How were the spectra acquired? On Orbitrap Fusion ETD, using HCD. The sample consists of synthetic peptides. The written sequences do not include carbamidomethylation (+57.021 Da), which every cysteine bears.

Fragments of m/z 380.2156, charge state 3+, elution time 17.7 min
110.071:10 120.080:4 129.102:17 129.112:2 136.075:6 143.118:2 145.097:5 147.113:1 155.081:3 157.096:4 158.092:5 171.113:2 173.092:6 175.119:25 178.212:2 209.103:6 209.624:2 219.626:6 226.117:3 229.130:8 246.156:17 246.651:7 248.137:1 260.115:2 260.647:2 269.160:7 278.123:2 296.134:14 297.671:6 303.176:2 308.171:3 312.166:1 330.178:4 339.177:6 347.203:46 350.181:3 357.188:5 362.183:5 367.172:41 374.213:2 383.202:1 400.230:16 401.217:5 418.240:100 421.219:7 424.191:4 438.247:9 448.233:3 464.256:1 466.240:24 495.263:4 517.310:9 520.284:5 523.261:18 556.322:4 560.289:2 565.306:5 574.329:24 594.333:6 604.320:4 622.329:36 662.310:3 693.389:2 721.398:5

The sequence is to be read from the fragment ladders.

The precursor at m/z 380.2156 with charge 3+ has a neutral mass of 1137.625 Da.

Beginning at water plus a proton (19.018), read the y ions from the C-terminus:
y1 175.119: +156.101 = R
y2 246.156: +71.037 = A
y3 347.203: +101.047 = T
y4 418.240: +71.037 = A
y5 517.310: +99.070 = V
y6 574.329: +57.019 = G
Subtract the last y ion from the whole peptide (MH+): 564.30 = a stretch of undetermined residues

b ions: N-terminus first, starting mass one proton (1.007):
b 296.134: +295.127 = a stretch of undetermined residues
b 367.172: +71.038 = A
b 466.240: +99.068 = V
b 565.306: +99.066 = V
b 622.329: +57.023 = G
b 721.398: +99.069 = V

Partial sequence: {295.127}AVVGVATAR.

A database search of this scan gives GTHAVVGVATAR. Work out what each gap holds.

295.127 Da is GTH, whose residues add up to 295.128.
Its calculated mass is 1137.625 Da, and the precursor gives 1137.625.

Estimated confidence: 0.99
Assigned peaks: y1 175.119, y2 246.156, y3 347.203, y4 418.240, y4++ 209.624, y5 517.310, y6 574.329, b3 296.134, b4 367.172, b5 466.240, b6 565.306, b7 622.329, b8 721.398, y1-NH3 158.092, y2-NH3 229.130, y3-NH3 330.178, y4-H2O 400.230, y4-NH3 401.217, y6-H2O 556.322, b3-H2O 278.123, b5-H2O 448.233, b7-H2O 604.320, a4 339.177, a5 438.247, a7 594.333, parent-H2O+++ 374.213, VG-CO internal 129.102, AV-CO internal 143.118, AT-CO internal 145.097, AT-H2O internal 155.081, VG internal 157.096, AV internal 171.113, AT internal 173.092, HA internal 209.103, HAV internal 308.171, imm. H 110.071, imm. R 129.112